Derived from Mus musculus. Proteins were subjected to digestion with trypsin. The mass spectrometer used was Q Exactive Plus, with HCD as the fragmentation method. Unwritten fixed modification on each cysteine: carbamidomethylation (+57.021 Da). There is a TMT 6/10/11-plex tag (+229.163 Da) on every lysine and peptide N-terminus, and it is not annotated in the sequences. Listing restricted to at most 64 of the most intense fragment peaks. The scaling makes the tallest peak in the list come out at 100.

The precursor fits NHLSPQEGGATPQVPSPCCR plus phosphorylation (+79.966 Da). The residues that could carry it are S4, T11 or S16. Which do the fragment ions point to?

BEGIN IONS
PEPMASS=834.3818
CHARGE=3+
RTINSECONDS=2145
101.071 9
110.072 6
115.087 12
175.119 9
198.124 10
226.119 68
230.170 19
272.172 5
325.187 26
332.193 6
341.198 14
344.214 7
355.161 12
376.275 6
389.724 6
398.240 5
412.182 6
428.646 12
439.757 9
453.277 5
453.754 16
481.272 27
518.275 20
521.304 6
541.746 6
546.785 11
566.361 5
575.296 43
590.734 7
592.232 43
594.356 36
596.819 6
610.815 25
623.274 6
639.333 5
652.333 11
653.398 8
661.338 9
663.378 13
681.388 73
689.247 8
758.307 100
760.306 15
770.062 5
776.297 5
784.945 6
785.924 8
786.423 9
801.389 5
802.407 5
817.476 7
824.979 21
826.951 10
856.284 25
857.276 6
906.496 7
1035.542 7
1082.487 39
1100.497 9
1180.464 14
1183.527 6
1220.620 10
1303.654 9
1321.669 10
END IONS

The answer is S16, corresponding to NHLSPQEGGATPQVPS[Phospho]PCCR. Looking at y6++ at 428.646, y6 at 856.284 and y9 at 1180.464, the match is with S16, not with T11. Ion evidence (b9++ at 575.296, b4 at 681.388 and y6 at 856.284) fits S16, not S4.

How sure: 99%
Fragment annotation: 101.071 imm Q, 110.072 imm H, 175.119 y1, 198.124 PQ-CO internal, 226.119 PQ internal, 230.170 cleaved tag, 325.187 PQV internal, 332.193 b4-H2O++, 341.198 b4++, 344.214 b1, 355.161 PQE internal, 389.724 b5++, 412.182 PQEG internal, 428.646 y6++, 453.277 a2, 453.754 b6++, 481.272 b2, 518.275 b7++, 541.746 y9-H3PO4++, 546.785 b8++, 566.361 a3, 575.296 b9++, 590.734 y9++, 592.232 y4, 594.356 b3, 610.815 b10++, 652.333 b11-H2O++, 653.398 a4, 661.338 b11++, 663.378 b4-H2O, 681.388 b4, 758.307 y6-H3PO4, 856.284 y6, 906.496 b6, 1035.542 b7, 1082.487 y9-H3PO4, 1180.464 y9, 1183.527 y10-H3PO4, 1220.620 b10, 1303.654 b11-H2O, 1321.669 b11